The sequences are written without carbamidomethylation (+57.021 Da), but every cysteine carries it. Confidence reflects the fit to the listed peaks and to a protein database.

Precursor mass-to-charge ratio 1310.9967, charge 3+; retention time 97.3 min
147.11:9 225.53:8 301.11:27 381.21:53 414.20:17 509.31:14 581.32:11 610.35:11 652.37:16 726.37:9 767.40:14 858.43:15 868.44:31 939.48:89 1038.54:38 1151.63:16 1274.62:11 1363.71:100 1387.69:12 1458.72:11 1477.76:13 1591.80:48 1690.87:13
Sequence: GPIQLTGQSNYDLAGQAIGQDLVNNPDLVATDATVSFK
Estimated probability: 90%
Modifications: none
Chemical formula: C171H272N46O60
Monoisotopic mass: 3929.9647 Da
Mass error: +0.9 ppm
Protein match: Acidic 27 kDa endochitinase (CHI17, Q05540)
Location: 117-154
Stretches of unproven order: G1-L5, G7-D12, G15-L22, P26-D27, T34-V35, S36-F37
Fragment matches: 147.11 is y1, 381.21 is y3, 581.32 is y5, 652.37 is y6, 767.40 is y7, 868.44 is y8, 939.48 is y9, 1038.54 is y10, 1151.63 is y11, 1363.71 is y13, 1477.76 is y14, 1591.80 is y15, 1690.87 is y16, 509.31 is b5, 610.35 is b6, 1274.62 is b12, 1387.69 is b13, 1458.72 is b14, 301.11 is internal-GQD, 414.20 is internal-IGQD

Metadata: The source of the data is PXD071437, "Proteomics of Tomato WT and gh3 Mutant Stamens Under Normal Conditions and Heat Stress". Sampled organism(s): Solanum lycopersicum. Sample conditions: strain: Micro-Tom; material: stamens from 10 mm floral buds. The digest was prepared with trypsin. MS instrument: Q Exactive.